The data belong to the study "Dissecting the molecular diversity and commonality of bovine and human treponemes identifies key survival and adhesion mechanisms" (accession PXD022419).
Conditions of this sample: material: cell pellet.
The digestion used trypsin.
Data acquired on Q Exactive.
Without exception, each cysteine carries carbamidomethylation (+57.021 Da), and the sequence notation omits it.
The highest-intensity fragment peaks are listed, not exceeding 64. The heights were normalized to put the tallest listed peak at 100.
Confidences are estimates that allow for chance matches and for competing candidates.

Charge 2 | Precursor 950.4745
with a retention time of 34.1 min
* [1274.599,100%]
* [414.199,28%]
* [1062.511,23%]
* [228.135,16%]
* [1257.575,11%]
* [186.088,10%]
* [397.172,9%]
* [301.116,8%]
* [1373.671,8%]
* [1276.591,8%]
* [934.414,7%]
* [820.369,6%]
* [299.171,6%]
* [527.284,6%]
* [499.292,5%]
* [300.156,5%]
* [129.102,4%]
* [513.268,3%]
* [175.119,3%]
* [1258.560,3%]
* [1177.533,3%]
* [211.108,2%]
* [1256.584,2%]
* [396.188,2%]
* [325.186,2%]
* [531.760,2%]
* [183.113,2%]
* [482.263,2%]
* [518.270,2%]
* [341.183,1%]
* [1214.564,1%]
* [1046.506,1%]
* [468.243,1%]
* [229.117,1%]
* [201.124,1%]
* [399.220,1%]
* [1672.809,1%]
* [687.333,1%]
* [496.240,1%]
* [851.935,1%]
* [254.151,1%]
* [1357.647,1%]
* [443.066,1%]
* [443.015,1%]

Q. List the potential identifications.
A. LNADIVPDKNGNMTQNR
Certainty: very strong

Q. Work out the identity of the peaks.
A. 1274.599 (y(11)); 414.199 (b(4)); 1062.511 (y(9)); 228.135 (b(2)); 1257.575 (y(11)-17); 186.088 (int NA); 397.172 (b(4)-17); 301.116 (int NAD); 1373.671 (y(12)); 934.414 (y(8)); 820.369 (y(7)); 299.171 (b(3)); 527.284 (b(5)); 499.292 (a(5)); 300.156 (int ADI); 175.119 (y(1)); 1177.533 (y(10)); 211.108 (b(2)-17); 1256.584 (y(11)-18); 396.188 (b(4)-18); 531.760 (y(9)^2); 518.270 (y(4)); 341.183 (int PDK); 229.117 (int DI); 201.124 (int DI-28); 1672.809 (y(15)); 687.333 (y(12)^2)

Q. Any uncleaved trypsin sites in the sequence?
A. 1, namely after K9.

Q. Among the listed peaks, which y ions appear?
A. y1, y4, y7, y8, y9, y10, y11, y12 and y15.

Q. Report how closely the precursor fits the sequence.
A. The calculated value is m/z 950.4707, and the resulting error is +4.0 ppm.